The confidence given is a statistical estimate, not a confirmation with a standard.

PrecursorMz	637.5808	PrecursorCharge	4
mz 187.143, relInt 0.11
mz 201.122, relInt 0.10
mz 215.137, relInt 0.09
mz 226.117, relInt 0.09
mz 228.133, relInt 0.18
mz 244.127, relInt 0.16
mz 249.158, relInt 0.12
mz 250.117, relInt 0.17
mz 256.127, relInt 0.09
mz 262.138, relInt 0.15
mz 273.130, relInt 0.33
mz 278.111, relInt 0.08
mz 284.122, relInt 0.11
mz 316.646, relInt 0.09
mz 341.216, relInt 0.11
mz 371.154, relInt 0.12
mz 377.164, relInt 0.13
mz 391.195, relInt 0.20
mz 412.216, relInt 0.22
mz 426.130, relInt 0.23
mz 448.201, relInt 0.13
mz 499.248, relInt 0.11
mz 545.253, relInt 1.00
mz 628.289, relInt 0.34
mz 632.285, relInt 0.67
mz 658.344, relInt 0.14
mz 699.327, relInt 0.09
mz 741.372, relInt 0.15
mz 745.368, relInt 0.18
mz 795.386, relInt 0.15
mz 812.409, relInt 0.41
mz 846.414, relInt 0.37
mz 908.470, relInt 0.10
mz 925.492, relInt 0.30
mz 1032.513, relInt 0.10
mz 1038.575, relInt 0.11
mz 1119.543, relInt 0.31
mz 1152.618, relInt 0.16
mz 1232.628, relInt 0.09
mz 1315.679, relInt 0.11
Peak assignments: {"187.143": "TL-CO internal", "201.122": "LS internal", "215.137": "TL internal", "228.133": "LN internal", "244.127": "y2-H2O", "250.117": "NY-CO internal", "256.127": "SPA internal", "262.138": "y2", "273.130": "y5^2", "278.111": "NY internal", "284.122": "PAD internal", "316.646": "y6^2", "341.216": "LLN internal", "371.154": "SPAD internal", "377.164": "y3", "391.195": "LNY internal", "412.216": "PADK internal", "448.201": "y4", "545.253": "y5", "628.289": "b6", "632.285": "y6", "741.372": "b7", "745.368": "y7", "795.386": "b8-NH3", "812.409": "b8", "846.414": "y8", "908.470": "b9-NH3", "925.492": "b9", "1032.513": "y10", "1038.575": "b10", "1119.543": "y11", "1152.618": "b11", "1232.628": "y12", "1315.679": "b12"}
Shortlist:
1) LGVENDIALLNYLSSVTLSPADKD [near certain, 99%]
Mods: none | Molecular formula: C112H183N27O40 | Monoisotopic mass: 2546.3116 Da | Mass error: -6.8 ppm | Bonds covered: 16 of 23

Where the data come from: Proteins were proteolysed with trypsin. Instrument and fragmentation method: Orbitrap Fusion Lumos, HCD.